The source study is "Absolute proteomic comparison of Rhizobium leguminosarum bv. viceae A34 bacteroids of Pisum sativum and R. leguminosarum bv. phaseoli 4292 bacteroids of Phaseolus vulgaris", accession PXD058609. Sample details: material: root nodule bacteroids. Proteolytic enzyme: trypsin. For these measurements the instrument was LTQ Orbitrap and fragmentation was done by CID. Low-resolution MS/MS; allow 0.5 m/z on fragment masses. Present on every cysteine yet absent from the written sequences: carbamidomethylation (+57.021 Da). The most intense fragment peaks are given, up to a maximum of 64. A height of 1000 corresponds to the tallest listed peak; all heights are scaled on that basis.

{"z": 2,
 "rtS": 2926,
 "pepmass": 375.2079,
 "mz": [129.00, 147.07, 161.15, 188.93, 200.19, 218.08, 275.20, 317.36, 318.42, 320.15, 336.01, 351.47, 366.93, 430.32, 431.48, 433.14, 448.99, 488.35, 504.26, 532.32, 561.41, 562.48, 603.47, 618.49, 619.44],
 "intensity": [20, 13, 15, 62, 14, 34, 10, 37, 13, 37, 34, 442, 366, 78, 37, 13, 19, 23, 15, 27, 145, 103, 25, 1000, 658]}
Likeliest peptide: MGMLVAK (confidence 0.99)
PTMs: none
Error: +4.9 ppm
Cleavages seen: 6 of 6
Protein: Glutathione-dependent peroxiredoxin (GGE66_006469, A0A7W9ZZ10)
Protein's organism: Rhizobium leguminosarum
Precursor neutral mass: 748.401 Da
Order taken from the database: none
Assigned peaks:
129.00,y1-H2O
188.93,b2
218.08,y2
317.36,y3
320.15,b3
430.32,y4
532.32,b5
561.41,y5
603.47,b6
618.49,y6